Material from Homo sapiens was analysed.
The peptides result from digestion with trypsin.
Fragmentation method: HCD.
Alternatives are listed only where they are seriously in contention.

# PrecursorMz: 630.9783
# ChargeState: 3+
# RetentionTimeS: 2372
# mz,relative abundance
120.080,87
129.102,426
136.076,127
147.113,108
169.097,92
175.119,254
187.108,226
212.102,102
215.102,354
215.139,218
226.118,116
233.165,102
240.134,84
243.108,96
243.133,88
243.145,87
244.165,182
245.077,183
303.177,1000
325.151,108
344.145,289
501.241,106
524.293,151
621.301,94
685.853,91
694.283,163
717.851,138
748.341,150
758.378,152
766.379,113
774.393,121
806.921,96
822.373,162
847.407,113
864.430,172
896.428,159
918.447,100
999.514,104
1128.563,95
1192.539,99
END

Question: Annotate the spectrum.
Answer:
- y1, 175.119
- a2, 187.108
- b2, 215.102
- int EL-28, 215.139
- int EL, 243.133
- int NK, 243.145
- int DE, 245.077
- y2, 303.177
- b3, 344.145
- y4-64, 501.241
- y11-64^2, 685.853
- y5, 694.283
- y11^2, 717.851
- y6-64, 758.378
- y12^2, 774.393
- y6, 822.373
- y14-64^2, 864.430
- y14^2, 896.428
- y8-64, 999.514
- y9-64, 1128.563

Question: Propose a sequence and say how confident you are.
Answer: VDELNKEIQKEM(ox)DQR, firm

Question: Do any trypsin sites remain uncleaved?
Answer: The number of missed sites is 2: after K6 and K10.